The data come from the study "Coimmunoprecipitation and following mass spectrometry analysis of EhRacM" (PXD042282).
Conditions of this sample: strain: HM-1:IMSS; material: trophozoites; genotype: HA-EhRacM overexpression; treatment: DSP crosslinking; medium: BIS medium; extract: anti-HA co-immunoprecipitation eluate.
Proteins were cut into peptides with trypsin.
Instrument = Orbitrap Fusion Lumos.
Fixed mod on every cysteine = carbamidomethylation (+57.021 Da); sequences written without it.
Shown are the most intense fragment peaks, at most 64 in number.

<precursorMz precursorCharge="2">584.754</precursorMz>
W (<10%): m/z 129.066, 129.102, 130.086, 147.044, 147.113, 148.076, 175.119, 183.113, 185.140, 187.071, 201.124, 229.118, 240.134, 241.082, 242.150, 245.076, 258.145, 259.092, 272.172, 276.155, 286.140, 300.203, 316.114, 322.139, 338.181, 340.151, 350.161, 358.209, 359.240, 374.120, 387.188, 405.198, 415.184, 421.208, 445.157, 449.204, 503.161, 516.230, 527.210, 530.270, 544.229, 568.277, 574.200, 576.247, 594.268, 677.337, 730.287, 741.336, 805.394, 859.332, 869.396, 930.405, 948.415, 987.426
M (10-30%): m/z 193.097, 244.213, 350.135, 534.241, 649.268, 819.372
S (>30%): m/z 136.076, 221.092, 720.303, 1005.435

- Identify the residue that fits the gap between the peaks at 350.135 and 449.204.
  The spacing of 99.069 matches valine (V), whose residue mass is 99.068.

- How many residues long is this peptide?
  Residue count: 10.

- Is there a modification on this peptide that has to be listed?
  The answer is no.

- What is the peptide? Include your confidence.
  YGEVADEEEK
Posterior probability: 0.99

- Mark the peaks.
  129.102	y1-H2O
130.086	y1-NH3
136.076	Y immonium
147.113	y1
187.071	internal GE
193.097	a2
201.124	internal EV-CO
221.092	b2
229.118	internal EV
241.082	internal EE-H2O
245.076	internal DE
258.145	y2-H2O
259.092	internal EE
276.155	y2
286.140	internal GEV
316.114	internal ADE
322.139	a3
350.135	b3
374.120	internal DEE
387.188	y3-H2O
405.198	y3
415.184	internal EVAD
421.208	a4
445.157	internal ADEE
449.204	b4
503.161	internal DEEE
516.230	y4-H2O
534.241	y4
649.268	y5
720.303	y6
819.372	y7
930.405	y8-H2O
948.415	y8
987.426	y9-H2O
1005.435	y9